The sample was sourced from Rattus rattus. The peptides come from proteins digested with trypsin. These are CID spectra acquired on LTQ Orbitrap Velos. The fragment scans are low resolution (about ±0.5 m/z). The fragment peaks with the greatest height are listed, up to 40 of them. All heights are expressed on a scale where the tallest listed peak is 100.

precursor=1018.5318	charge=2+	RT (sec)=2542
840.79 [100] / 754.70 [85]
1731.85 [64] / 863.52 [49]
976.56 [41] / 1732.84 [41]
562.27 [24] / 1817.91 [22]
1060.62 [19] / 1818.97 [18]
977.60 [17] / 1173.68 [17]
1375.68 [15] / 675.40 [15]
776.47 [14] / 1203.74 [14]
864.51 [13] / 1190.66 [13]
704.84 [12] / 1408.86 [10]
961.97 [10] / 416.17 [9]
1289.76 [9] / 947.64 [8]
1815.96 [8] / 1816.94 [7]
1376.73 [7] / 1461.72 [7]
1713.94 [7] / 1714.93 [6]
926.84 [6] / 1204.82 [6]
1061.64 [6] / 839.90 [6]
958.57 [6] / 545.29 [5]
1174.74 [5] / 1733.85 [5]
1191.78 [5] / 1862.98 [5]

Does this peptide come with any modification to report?
Yes, list acetylation on the N-terminus and an iTRAQ 8-plex tag on K8.

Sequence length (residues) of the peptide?
18 amino acid residues.

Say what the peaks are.
545.29	y6-NH3
562.27	y6
675.40	y7
704.84	y11(2+)
754.70	y12(2+)
776.47	y8
840.79	y14(2+)
863.52	y9
864.51	y9 iso1
926.84	y16(2+)
958.57	y10-H2O
961.97	y17(2+)
976.56	y10
977.60	y10 iso1
1060.62	b8
1061.64	b8 iso1
1173.68	b9
1174.74	b9 iso1
1408.86	y11

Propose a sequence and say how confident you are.
(+42.01)-AAGDGDVK(+304.21)LSTLGSGGER [secure, 99%]

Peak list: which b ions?
b8 and b9.

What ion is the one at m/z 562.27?
Assignment for m/z 562.27: y6, i.e. the last 6 residues (GSGGER), charge 1+.

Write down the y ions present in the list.
y6, y7, y8, y9, y10, y11, y12, y14, y16 and y17.

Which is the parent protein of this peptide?
Membrane-associated progesterone receptor component 2 (Pgrmc2, Q5XIU9, Rattus norvegicus), residues 2 to 19.